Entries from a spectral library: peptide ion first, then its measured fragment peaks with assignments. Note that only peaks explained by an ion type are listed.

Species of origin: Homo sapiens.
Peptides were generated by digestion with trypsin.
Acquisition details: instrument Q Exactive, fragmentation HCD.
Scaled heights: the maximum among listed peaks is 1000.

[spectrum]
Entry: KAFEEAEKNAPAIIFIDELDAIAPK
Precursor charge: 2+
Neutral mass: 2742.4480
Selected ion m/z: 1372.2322
Peak m/z	int	Annotation
1118.545	1000	b10
1625.912	638	y15
315.202	466	y3
244.165	461	y2
933.465	430	b8
805.370	424	b7
499.323	392	y5
1251.151	338	b23²⁺ iso1
1363.721	307	parent-NH3²⁺
1512.803	262	b14
1215.630	248	b22²⁺ iso1
1810.993	239	y17
1231.652	234	y11
1399.721	234	b13
1029.498	231	b9-H2O
1158.590	231	b21²⁺
1047.509	217	b9
1123.071	216	b20²⁺
1696.948	207	y16
856.475	202	y8
1250.651	197	b23²⁺
676.330	196	b6
1344.739	187	y12
971.501	178	y9
1101.517	140	b10-NH3
1363.228	136	parent-H2O²⁺
605.292	131	b5
428.286	128	y4
1215.134	121	b22²⁺
614.350	119	y6
1939.095	115	y18
1009.012	114	b18²⁺
129.102	102	y1-H2O
944.495	95	b17²⁺
147.113	87	y1
P(correct): 99%

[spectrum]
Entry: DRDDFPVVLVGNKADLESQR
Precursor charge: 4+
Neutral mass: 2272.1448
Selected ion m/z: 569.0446
Peak m/z	int	Annotation
649.256	1000	b5
845.376	711	b7
608.816	605	y11²⁺
818.396	594	y7
559.282	449	y10²⁺
665.358	440	y12²⁺
944.444	390	b8
120.081	327	immonium F
747.362	302	y6
502.188	301	b4
714.892	290	y13²⁺
185.165	270	internal VL-CO
373.658	238	b6²⁺
817.382	237	a7
632.335	225	y5
1117.557	203	y10
213.159	181	internal VL
390.209	148	y3
916.452	130	a8
519.252	125	y4
175.119	116	y1
550.770	107	y10-NH3²⁺
1057.529	104	b9
946.497	89	y8
473.752	88	y8²⁺
656.846	76	y12-NH3²⁺
P(correct): 99%

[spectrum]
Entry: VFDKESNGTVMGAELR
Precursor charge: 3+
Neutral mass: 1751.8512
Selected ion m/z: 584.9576
Peak m/z	int	Annotation
545.303	1000	y5
676.343	906	y6
775.411	236	y7
219.149	211	a2
288.203	199	y2
120.081	172	immonium F
104.053	160	immonium M
960.439	160	b9-H2O
175.119	118	y1
488.282	109	y4
247.144	83	b2
978.451	66	b9
480.724	64	b9-H2O²⁺
417.244	54	y3
933.483	49	y9
338.675	46	y6²⁺
1077.521	46	b10
244.129	45	internal DK
1134.557	45	y11
619.308	43	b5
201.087	42	internal AE
P(correct): 99%